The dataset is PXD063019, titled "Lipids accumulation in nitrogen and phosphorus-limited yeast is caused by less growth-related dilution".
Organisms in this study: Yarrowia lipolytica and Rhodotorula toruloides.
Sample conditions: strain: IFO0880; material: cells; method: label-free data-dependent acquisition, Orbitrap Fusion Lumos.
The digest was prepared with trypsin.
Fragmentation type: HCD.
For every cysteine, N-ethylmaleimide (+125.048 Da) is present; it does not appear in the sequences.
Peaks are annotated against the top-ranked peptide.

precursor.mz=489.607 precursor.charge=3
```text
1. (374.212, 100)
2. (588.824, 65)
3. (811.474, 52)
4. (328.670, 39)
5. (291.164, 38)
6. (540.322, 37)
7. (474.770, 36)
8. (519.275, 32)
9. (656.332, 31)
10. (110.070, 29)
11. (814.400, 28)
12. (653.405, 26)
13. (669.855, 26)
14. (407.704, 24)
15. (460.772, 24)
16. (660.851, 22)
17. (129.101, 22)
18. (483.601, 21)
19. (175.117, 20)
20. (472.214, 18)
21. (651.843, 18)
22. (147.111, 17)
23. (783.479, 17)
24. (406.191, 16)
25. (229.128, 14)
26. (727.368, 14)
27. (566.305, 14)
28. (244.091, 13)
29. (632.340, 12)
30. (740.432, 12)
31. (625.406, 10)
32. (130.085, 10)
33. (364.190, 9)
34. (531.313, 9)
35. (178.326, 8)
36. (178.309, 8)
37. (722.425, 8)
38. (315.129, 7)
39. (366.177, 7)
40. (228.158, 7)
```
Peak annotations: y1 = 147.111; y3 = 291.164; y4 = 406.191; y5 = 519.275; y6 = 656.332; y6 2+ = 328.670; y7 = 727.368; y7 2+ = 364.190; y8 = 814.400; y8 2+ = 407.704; b5 = 540.322; b6 = 653.405; b7 = 740.432; b8 = 811.474; b9 2+ = 474.770; b10 2+ = 531.313; b11 2+ = 588.824; b12 2+ = 632.340; b13 2+ = 660.851; y1-H2O = 129.101; y1-NH3 = 130.085; b7-H2O = 722.425; b13-H2O 2+ = 651.843; a6 = 625.406; a8 = 783.479; p-H2O 3+ = 483.601; int(HID) = 366.177; immonium H = 110.070
Best hit: LRNVGISAHIDSGK
Match probability: 0.99
Close rivals: none close
PTMs: none | Explained intensity: 72% | Precursor neutral mass: 1465.799 Da